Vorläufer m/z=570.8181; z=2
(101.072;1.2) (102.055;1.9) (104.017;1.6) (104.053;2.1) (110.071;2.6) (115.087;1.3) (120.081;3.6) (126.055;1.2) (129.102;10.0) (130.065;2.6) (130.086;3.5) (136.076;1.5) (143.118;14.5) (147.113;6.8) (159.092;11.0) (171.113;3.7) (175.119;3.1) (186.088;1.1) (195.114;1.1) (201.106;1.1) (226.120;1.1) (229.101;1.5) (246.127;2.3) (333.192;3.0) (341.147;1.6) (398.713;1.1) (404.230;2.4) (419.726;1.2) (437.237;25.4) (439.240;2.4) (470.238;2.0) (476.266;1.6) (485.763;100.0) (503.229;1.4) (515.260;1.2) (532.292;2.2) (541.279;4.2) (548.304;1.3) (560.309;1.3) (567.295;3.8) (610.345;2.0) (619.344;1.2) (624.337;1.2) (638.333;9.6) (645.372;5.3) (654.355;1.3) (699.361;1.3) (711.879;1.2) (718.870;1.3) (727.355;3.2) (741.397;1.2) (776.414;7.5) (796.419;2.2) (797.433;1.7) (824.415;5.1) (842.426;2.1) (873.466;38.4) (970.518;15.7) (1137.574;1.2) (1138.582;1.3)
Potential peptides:
1. GLPPMLQAWK (confidence 99%)
Elemental formula: C54H85N13O12S; Theoretical neutral mass: 1139.6161 Da; Error: +4.8 ppm; Share of listed intensity explained: 82%; Stretches of unproven order: G1-L2
Peak assignments:
(101.072;1.2)(imm. Q) (102.055;1.9)(unknown) (104.017;1.6)(unknown) (104.053;2.1)(imm. M) (110.071;2.6)(unknown) (115.087;1.3)(unknown) (120.081;3.6)(unknown) (126.055;1.2)(unknown) (129.102;10.0)(y1-H2O) (130.065;2.6)(unknown) (130.086;3.5)(y1-NH3) (136.076;1.5)(unknown) (143.118;14.5)(a2) (147.113;6.8)(y1) (159.092;11.0)(imm. W) (171.113;3.7)(b2) (175.119;3.1)(unknown) (186.088;1.1)(unknown) (195.114;1.1)(int PP) (201.106;1.1)(int PM-CO) (226.120;1.1)(unknown) (229.101;1.5)(int PM) (246.127;2.3)(unknown) (333.192;3.0)(y2) (341.147;1.6)(unknown) (398.713;1.1)(unknown) (404.230;2.4)(y3) (419.726;1.2)(unknown) (437.237;25.4)(y7++) (439.240;2.4)(int LPPM) (470.238;2.0)(unknown) (476.266;1.6)(unknown) (485.763;100.0)(y8++) (503.229;1.4)(unknown) (515.260;1.2)(y4-NH3) (532.292;2.2)(y4) (541.279;4.2)(int PMLQA) (548.304;1.3)(unknown) (560.309;1.3)(unknown) (567.295;3.8)(int PPMLQ) (610.345;2.0)(unknown) (619.344;1.2)(unknown) (624.337;1.2)(unknown) (638.333;9.6)(int PPMLQA) (645.372;5.3)(y5) (654.355;1.3)(unknown) (699.361;1.3)(unknown) (711.879;1.2)(unknown) (718.870;1.3)(unknown) (727.355;3.2)(int PMLQAW) (741.397;1.2)(unknown) (776.414;7.5)(y6) (796.419;2.2)(unknown) (797.433;1.7)(unknown) (824.415;5.1)(unknown) (842.426;2.1)(unknown) (873.466;38.4)(y7) (970.518;15.7)(y8) (1137.574;1.2)(unknown) (1138.582;1.3)(unknown)

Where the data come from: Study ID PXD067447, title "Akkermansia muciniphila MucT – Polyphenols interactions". Source species: Akkermansia muciniphila ATCC BAA-835. Sample details: strain: MucT (ATCC BAA-835); material: cells; medium: basal medium; treatment: vehicle control; time: 12 h. Protease for the digest: trypsin. The peptide ions were fragmented by HCD; the mass spectrometer was Orbitrap Exploris 480.